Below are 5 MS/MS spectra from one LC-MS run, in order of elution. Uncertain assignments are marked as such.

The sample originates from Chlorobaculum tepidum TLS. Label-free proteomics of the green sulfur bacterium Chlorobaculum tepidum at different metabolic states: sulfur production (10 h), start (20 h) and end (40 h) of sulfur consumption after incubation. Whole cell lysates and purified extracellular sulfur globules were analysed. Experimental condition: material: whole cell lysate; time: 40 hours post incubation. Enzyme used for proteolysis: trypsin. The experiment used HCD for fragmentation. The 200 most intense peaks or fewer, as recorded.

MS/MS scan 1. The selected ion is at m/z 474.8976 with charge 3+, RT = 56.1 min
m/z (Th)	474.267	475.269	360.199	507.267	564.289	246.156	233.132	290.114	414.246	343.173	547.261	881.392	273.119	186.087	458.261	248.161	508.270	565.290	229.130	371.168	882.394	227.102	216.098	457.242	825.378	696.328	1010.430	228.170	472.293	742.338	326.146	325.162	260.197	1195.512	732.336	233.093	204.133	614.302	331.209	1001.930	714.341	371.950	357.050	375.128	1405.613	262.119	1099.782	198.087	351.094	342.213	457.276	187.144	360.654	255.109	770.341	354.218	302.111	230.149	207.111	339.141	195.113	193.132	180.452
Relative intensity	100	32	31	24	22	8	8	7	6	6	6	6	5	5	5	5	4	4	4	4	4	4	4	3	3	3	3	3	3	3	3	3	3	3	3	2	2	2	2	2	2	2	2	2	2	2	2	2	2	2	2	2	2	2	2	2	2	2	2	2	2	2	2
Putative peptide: VKNAEGD(-18.01)YGFNAR (75%)
Peak assignments: 186.087 is int NA, 228.170 is b2, 229.130 is y2-NH3, 246.156 is y2, 262.119 is int FN, 342.213 is b3, 343.173 is y3-NH3, 360.199 is y3, 375.128 is int GD(-18.01)YG, 507.267 is y4, 508.270 is y4+i, 547.261 is y5-NH3, 564.289 is y5, 565.290 is y5+i, 696.328 is b7, 881.392 is y8, 882.394 is y8+i, 1010.430 is y9, 1195.512 is y11

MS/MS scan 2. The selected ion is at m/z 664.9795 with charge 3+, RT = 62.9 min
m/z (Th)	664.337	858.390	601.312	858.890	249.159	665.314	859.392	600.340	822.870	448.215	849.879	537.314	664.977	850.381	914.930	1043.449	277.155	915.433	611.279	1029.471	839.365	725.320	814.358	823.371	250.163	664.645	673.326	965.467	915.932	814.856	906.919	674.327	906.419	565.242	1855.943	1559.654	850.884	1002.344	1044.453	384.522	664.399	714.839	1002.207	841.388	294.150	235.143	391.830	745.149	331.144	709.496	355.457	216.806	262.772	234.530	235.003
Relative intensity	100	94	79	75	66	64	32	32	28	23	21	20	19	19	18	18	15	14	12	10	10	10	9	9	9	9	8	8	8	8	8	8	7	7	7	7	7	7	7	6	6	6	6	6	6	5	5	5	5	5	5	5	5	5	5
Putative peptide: YLASKRDDGFNNYSGER as its M+1 isotope (99%)
Mods: none; Intensity explained: 56%; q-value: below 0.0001; Taxon: Chlorobaculum tepidum; Order not fixed by the main ion series: S4-D8, G9-F10, S14-R17
Peak assignments: 249.159 is a2, 250.163 is a2+i, 277.155 is b2, 448.215 is y4, 611.279 is y5, 664.645 is prec^3, 664.977 is prec^3+i, 725.320 is y6, 814.358 is y14-NH3^2, 814.856 is y14-NH3^2+i, 822.870 is y14^2, 823.371 is y14^2+i, 839.365 is y7, 849.879 is y15-NH3^2, 850.381 is y15-NH3^2+i, 850.884 is y15-NH3^2+2i, 858.390 is y15^2, 858.890 is y15^2+i, 859.392 is y15^2+2i, 906.419 is y16-NH3^2, 906.919 is y16-NH3^2+i, 914.930 is y16^2, 915.433 is y16^2+i, 915.932 is y16^2+2i, 1043.449 is y9, 1044.453 is y9+i

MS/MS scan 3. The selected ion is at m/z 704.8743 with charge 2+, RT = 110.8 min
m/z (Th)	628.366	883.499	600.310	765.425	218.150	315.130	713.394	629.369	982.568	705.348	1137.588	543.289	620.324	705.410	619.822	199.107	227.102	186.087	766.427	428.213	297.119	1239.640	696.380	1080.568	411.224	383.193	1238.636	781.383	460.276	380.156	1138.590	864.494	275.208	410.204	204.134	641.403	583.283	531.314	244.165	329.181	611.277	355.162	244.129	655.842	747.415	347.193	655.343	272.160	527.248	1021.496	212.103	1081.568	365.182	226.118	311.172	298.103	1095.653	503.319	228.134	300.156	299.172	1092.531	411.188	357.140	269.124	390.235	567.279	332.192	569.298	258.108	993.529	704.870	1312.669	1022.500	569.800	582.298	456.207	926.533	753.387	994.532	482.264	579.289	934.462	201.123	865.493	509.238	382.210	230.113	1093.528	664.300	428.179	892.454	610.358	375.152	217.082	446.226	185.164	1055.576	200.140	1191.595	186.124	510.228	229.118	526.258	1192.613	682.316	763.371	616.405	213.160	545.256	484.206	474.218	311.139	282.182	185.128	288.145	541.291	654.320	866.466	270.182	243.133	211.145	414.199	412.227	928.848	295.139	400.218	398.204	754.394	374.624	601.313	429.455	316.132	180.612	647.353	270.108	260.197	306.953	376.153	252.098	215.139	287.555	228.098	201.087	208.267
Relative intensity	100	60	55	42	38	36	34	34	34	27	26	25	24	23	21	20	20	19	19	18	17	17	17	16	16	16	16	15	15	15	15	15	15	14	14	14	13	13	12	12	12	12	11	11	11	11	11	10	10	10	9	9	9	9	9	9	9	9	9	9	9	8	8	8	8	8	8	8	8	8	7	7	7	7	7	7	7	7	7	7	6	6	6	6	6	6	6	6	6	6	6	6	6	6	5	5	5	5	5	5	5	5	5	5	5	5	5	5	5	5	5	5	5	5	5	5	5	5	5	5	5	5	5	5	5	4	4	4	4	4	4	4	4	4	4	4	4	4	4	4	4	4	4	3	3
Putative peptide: VATGSEVHPALEAK (99%)
Mods: none; Intensity explained: 41%; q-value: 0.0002; Taxon: Chlorobaculum tepidum; Specificity: one end was not made by the enzyme; Order not fixed by the main ion series: A13-K14
Peak assignments: 200.140 is y2-H2O, 201.123 is y2-NH3, 212.103 is int ATG-H2O, 218.150 is y2, 230.113 is int ATG, 244.165 is a3, 272.160 is b3, 282.182 is int PAL, 311.172 is b4-H2O, 329.181 is b4, 347.193 is y3, 375.152 is int TGSE, 398.204 is b5-H2O, 411.224 is int PALE, 412.227 is int PALE+i, 460.276 is y4, 482.264 is int PALEA, 527.248 is b6-H2O, 531.314 is y5, 545.256 is b6, 569.298 is y11^2, 569.800 is y11^2+i, 610.358 is y6-H2O, 619.822 is y12^2, 620.324 is y12^2+i, 628.366 is y6, 629.369 is y6+i, 655.343 is y13^2, 655.842 is y13^2+i, 704.870 is prec^2, 747.415 is y7-H2O, 753.387 is a8, 754.394 is a8+i, 763.371 is b8-H2O, 765.425 is y7, 766.427 is y7+i, 781.383 is b8, 864.494 is y8, 865.493 is y8+i, 993.529 is y9, 994.532 is y9+i, 1080.568 is y10, 1081.568 is y10+i, 1137.588 is y11, 1138.590 is y11+i, 1191.595 is b12, 1238.636 is y12, 1239.640 is y12+i

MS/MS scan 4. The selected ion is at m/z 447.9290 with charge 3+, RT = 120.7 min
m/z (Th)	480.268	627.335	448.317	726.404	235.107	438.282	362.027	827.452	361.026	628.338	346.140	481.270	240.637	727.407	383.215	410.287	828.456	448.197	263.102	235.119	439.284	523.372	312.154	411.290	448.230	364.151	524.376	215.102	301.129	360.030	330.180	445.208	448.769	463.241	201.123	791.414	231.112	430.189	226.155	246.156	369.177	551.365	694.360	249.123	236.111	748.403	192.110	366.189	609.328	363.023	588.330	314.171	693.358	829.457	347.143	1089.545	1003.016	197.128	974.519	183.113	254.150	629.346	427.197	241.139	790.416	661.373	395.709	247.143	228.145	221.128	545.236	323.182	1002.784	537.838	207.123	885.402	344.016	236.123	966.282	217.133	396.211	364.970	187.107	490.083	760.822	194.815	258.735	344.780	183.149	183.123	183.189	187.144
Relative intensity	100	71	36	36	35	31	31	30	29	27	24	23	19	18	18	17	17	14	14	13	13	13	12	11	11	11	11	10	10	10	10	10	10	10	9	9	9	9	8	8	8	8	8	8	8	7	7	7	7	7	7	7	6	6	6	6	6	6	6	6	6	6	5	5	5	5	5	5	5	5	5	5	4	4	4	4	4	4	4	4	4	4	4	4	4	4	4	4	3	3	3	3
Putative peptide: RAPLIPGFNEVK as its M+1 isotope (45%)
Peak assignments: 228.145 is b2, 395.709 is y7^2, 396.211 is y7^2+i, 410.287 is a4, 438.282 is b4, 439.284 is b4+i, 523.372 is a5, 524.376 is a5+i, 551.365 is b5, 693.358 is y6, 694.360 is y6+i, 790.416 is y7, 791.414 is y7+i

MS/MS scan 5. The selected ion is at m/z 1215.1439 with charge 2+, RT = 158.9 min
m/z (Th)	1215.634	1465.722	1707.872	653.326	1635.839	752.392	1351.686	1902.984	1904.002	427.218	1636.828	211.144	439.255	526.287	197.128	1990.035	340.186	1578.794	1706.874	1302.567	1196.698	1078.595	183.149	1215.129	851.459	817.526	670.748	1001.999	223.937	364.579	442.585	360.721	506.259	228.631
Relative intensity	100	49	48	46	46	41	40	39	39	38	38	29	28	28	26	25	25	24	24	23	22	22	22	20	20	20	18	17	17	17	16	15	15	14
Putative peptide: VPLESPVAGLNGSENLVVFTTER as its M+1 isotope (99%)
Mods: none; Intensity explained: 67%; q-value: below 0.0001; Taxon: Chlorobaculum tepidum; Order not fixed by the main ion series: V1-P2, L3-E4, P6-V7, G12-E14, N15-L16, T20-R23
Peak assignments: 183.149 is int PL-CO, 197.128 is b2, 211.144 is int PL, 340.186 is int PLE, 427.218 is int PLES, 439.255 is b4, 506.259 is y4, 526.287 is b5, 653.326 is y5, 752.392 is y6, 851.459 is y7, 1078.595 is y9, 1351.686 is y12, 1465.722 is y13, 1578.794 is y14, 1635.839 is y15, 1706.874 is y16, 1707.872 is y16+i, 1902.984 is y18, 1904.002 is y18+i, 1990.035 is y19